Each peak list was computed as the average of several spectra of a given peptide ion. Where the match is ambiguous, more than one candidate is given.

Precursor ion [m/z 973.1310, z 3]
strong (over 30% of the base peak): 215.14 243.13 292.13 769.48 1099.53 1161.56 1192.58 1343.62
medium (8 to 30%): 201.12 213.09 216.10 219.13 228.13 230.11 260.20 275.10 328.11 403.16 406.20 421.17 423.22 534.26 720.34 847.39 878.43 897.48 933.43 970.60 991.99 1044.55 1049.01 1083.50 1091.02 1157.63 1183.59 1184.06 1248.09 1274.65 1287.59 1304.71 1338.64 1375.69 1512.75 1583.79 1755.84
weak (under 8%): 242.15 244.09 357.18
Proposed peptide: LEYQWTNNIGDAHTIGTRPDN[Deamidated]GMLSL 99%
Modifications: deamidation on N21
Chemical formula: C126H193N35O43S
Backbone bonds with an ion: 14 of 25
Source protein: Outer membrane protein A (ompA, P0A910)
Residues: 160-185
Taxon: Escherichia coli
Explained peaks: 201.12 is y2-H2O, 213.09 is int PD, 215.14 is a2, 216.10 is int TN, 219.13 is y2, 228.13 is int NI, 243.13 is b2, 244.09 is int GDA, 292.13 is int YQ, 328.11 is int PDN[Deamidated], 357.18 is int IGDA, 403.16 is int EYQ-H2O, 406.20 is b3, 421.17 is int EYQ, 534.26 is b4, 720.34 is b5, 847.39 is y8, 878.43 is y17 2+, 991.99 is y19 2+, 1049.01 is y20 2+, 1091.02 is y21-NH3 2+, 1099.53 is y21 2+, 1161.56 is y11, 1184.06 is y22-NH3 2+, 1192.58 is y22 2+, 1248.09 is y23-NH3 2+, 1274.65 is y12, 1375.69 is y13, 1512.75 is y14, 1583.79 is y15, 1755.84 is y17

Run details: Origin (species): Escherichia coli. Frag. method: HCD.